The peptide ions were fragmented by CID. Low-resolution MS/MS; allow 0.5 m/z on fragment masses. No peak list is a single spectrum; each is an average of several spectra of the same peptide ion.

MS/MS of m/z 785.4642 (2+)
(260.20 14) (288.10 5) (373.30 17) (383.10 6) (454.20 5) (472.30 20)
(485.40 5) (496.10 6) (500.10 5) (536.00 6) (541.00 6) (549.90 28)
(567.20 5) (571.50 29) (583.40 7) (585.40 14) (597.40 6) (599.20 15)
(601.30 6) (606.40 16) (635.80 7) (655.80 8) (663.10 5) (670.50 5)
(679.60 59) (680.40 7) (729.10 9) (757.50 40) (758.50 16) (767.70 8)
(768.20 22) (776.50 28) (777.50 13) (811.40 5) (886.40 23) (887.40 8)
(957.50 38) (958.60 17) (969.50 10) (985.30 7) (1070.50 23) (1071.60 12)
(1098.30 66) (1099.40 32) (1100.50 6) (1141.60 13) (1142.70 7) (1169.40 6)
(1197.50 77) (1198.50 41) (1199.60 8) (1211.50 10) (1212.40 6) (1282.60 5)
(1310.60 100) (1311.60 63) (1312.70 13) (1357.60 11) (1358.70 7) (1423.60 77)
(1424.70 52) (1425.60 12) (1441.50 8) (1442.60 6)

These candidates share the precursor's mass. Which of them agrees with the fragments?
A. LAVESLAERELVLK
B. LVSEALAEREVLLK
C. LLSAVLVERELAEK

B

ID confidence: 99%
Ion assignments: y2 (260.20) | y3 (373.30) | y4 (472.30) | y5 (601.30) | y6 (757.50) | y7 (886.40) | y8 (957.50) | y9 (1070.50) | y9^2+ (536.00) | y10 (1141.60) | y10^2+ (571.50) | y11^2+ (635.80) | y12 (1357.60) | y12^2+ (679.60) | y13^2+ (729.10) | b5 (500.10) | b9 (969.50) | b9^2+ (485.40) | b10 (1098.30) | b10^2+ (549.90) | b11 (1197.50) | b11^2+ (599.20) | b12 (1310.60) | b12^2+ (655.80) | b13 (1423.60) | y4-H2O (454.20) | y5-H2O (583.40) | a6 (585.40) | a12 (1282.60) | parent-H2O^2+ (776.50) | y6 isotope (758.50) | y7 isotope (887.40) | y8 isotope (958.60) | y9 isotope (1071.60) | b10 isotope (1099.40) | y10 isotope (1142.70) | b11 isotope (1198.50) | b12 isotope (1311.60) | y12 isotope (1358.70) | b13 isotope (1424.70)